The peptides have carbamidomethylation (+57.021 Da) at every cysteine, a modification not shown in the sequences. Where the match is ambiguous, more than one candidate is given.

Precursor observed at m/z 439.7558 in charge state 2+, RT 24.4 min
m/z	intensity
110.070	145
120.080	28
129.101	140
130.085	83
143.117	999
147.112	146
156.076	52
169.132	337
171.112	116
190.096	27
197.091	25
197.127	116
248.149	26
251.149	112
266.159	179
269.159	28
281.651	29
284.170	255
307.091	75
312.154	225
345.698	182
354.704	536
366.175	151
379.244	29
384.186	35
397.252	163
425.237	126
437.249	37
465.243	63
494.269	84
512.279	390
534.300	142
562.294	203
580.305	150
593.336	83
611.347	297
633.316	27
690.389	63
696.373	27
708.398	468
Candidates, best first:
- GIPVDLHK, probability 99%
Formula: C40H67N11O11 | Protein: DNA gyrase subunit B (gyrB, A5FHP2) | Taxon: Flavobacterium johnsoniae | Residues the ladder does not order: G1-I2
Annotated peaks: 147.112 is y1 | 284.170 is y2 | 397.252 is y3 | 512.279 is y4 | 611.347 is y5 | 708.398 is y6 | 354.704 is y6^2 | 171.112 is b2 | 129.101 is y1-18 | 130.085 is y1-17 | 266.159 is y2-18 | 379.244 is y3-18 | 494.269 is y4-18 | 593.336 is y5-18 | 690.389 is y6-18 | 345.698 is y6-18^2 | 143.117 is a2 | 169.132 is internal PV-28 | 197.127 is internal PV | 251.149 is internal LH | 312.154 is internal PVD | 366.175 is internal DLH | 425.237 is internal IPVD | 465.243 is internal VDLH | 562.294 is internal PVDLH | 110.070 is imm(H)

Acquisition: The material is from Flavobacterium johnsoniae UW101. Experimental condition: strain: UW101; material: soluble fraction; extract: SDS-PAGE gel bands, trypsin digest. Digestion was done with trypsin. Instrument: Orbitrap Fusion Lumos.